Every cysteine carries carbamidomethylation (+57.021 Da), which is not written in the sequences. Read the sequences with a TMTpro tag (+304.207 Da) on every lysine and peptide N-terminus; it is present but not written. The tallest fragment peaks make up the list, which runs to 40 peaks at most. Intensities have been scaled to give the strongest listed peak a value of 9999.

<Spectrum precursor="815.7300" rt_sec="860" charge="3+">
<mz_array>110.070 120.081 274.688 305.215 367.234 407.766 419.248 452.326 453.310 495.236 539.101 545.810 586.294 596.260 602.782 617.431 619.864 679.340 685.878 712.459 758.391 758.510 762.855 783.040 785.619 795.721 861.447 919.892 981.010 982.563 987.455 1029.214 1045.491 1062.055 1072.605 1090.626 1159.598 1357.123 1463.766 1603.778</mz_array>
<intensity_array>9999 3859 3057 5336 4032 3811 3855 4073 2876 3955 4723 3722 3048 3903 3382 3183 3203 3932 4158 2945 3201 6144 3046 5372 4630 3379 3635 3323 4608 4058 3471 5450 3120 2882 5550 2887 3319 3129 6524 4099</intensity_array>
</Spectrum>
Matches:
1) MNEVM[+15.9949]NLAHTFLQNFCR - 60%
Ion assignments: 110.070 (Imm-H) | 120.081 (Imm-F) | 305.215 (cleaved tag) | 596.260 (y4) | 602.782 (y9-H2O²⁺) | 679.340 (b3) | 861.447 (b12²⁺) | 1603.778 (y13-CH4SO)

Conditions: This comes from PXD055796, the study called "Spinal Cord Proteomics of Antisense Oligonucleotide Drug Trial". The specimen is from Homo sapiens. Proteolysis was carried out with trypsin. Instrument: Orbitrap Astral (fragmentation by HCD).